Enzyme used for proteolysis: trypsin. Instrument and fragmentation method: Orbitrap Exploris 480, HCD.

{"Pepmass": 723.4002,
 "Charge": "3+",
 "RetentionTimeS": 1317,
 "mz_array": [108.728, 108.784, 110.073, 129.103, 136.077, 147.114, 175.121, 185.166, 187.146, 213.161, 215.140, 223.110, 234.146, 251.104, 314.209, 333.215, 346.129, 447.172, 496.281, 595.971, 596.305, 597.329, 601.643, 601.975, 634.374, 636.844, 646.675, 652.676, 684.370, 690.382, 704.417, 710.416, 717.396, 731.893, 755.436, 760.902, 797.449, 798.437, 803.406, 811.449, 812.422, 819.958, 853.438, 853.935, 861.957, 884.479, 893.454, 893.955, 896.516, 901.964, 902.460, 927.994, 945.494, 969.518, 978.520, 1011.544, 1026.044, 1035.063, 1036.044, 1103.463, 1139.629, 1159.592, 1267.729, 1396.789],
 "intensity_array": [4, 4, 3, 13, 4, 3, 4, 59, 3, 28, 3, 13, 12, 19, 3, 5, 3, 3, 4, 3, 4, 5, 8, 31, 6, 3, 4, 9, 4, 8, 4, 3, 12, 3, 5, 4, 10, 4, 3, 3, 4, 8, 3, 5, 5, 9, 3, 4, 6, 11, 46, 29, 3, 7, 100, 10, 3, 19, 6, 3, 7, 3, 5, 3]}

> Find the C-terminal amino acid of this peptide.
It is lysine (K).

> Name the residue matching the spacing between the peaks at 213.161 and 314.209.
A residue mass of 101.048, that of threonine (T), matches the observed gap of 101.048.

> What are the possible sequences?
- VLTSEELEKKDVSLTYVSK	99%

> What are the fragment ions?
147.114 → y1 +K
234.146 → y2 +S
333.215 → y3 +V
496.281 → y4 +Y
597.329 → y5 +T
710.416 → y6 +L
797.449 → y7 +S
896.516 → y8 +V
1011.544 → y9 +D
1139.629 → y10 +K
1267.729 → y11 +K
634.374 → y11++
1396.789 → y12 +E
755.436 → y13++ +L
819.958 → y14++ +E
884.479 → y15++ +E
927.994 → y16++ +S
978.520 → y17++ +T
1035.063 → y18++ +L
213.161 → b2 +VL
314.209 → b3 +T
636.844 → b11++
129.103 → y1-H2O
690.382 → y12-NH3++
811.449 → y14-NH3++
969.518 → y17-H2O++
185.166 → a2
717.396 → precursor-H2O+++
187.146 → internal LT-CO
215.140 → internal LT
346.129 → internal SEE
447.172 → internal TSEE
136.077 → imm(Y)